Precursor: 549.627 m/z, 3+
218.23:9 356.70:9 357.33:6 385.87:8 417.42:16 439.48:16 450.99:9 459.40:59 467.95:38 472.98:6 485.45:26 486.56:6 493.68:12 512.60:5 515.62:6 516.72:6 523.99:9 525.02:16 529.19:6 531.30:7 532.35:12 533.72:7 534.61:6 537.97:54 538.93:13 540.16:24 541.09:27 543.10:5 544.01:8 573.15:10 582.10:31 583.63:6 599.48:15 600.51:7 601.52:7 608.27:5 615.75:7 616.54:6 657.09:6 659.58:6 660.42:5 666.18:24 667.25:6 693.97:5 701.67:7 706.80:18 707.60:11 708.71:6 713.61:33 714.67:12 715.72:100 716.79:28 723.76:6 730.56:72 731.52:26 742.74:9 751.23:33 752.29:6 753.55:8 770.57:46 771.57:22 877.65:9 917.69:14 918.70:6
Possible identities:
  RFLPSEFGNNPAVAK [99%]
Mods: none
Calculated mass: 1645.8576 Da
Explained intensity: 65%
Bonds covered: 10 of 14
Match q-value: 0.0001
Interpreted peaks:
* 218.23 = y2
* 357.33 = y7 2+
* 385.87 = y8 2+
* 417.42 = b3
* 439.48 = b7 2+
* 459.40 = y9 2+
* 467.95 = b8 2+
* 485.45 = y5
* 486.56 = y5 13C
* 523.99 = y10 2+
* 525.02 = b9 2+
* 573.15 = b10-H2O 2+
* 582.10 = b10 2+
* 599.48 = y6
* 600.51 = y6 13C
* 601.52 = b5
* 666.18 = b12 2+
* 713.61 = y7
* 714.67 = y7 13C
* 715.72 = b13 2+
* 730.56 = b6
* 731.52 = b6 13C
* 751.23 = b14 2+
* 753.55 = y8-NH3
* 770.57 = y8
* 771.57 = y8 13C
* 877.65 = b7
* 917.69 = y9
* 918.70 = y9 13C

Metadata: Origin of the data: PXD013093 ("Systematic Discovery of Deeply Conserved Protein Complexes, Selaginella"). Source species: Selaginella moellendorffii. Sample conditions: run type: fraction series; material: green tissue; extract: native protein extract, size exclusion chromatography; fraction: SEC fraction 26. Cleaved with trypsin. Data were collected on Orbitrap Fusion Lumos. Expect fragment mass errors of up to 0.5 m/z.